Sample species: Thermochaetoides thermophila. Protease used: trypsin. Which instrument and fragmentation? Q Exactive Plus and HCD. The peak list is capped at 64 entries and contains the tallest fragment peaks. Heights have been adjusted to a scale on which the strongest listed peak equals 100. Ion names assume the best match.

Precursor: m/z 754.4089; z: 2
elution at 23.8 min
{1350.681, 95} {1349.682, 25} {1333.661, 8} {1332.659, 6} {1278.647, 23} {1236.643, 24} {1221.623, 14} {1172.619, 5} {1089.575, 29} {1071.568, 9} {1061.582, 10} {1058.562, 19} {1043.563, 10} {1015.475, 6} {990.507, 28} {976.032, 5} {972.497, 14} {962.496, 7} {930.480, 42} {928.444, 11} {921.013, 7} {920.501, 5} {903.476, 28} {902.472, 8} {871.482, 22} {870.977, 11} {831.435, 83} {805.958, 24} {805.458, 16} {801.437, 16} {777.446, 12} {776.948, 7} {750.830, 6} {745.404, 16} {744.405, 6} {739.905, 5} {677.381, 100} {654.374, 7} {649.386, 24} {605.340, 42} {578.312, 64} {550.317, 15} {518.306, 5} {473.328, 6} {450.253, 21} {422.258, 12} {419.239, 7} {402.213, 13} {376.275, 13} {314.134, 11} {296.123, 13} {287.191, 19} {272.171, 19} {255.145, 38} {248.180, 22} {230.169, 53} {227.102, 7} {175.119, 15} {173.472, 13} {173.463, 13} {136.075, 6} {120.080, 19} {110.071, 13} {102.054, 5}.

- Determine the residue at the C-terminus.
  It is arginine (R).

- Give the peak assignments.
  102.054 (imm E) | 120.080 (imm F) | 136.075 (imm Y) | 175.119 (y1) | 227.102 (PE internal) | 230.169 (tag ion) | 255.145 (y2-NH3) | 272.171 (y2) | 287.191 (b1) | 296.123 (PES-H2O internal) | 314.134 (PES internal) | 402.213 (y3-NH3) | 419.239 (y3) | 422.258 (a2) | 450.253 (b2) | 518.306 (y4) | 550.317 (a3) | 578.312 (b3) | 605.340 (y5) | 649.386 (a4) | 677.381 (b4) | 745.404 (p-H2O 2+) | 831.435 (y7) | 903.476 (b6) | 972.497 (b7-H2O) | 990.507 (b7) | 1058.562 (y9) | 1061.582 (a8) | 1071.568 (b8-H2O) | 1089.575 (b8) | 1221.623 (y10) | 1236.643 (b9)

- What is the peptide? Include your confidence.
  1. (tmt)-GYQVPESVFPR - 99%

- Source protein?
  Probable alpha/beta-glucosidase agdC (CTHT_0050770, G0SD45, Chaetomium thermophilum), residues 99 to 109.

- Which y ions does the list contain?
  y1, y2, y3, y4, y5, y7, y9 and y10.

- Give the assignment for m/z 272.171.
  That's y2 at m/z 272.171, in other words the last 2 residues (PR), charge 1+.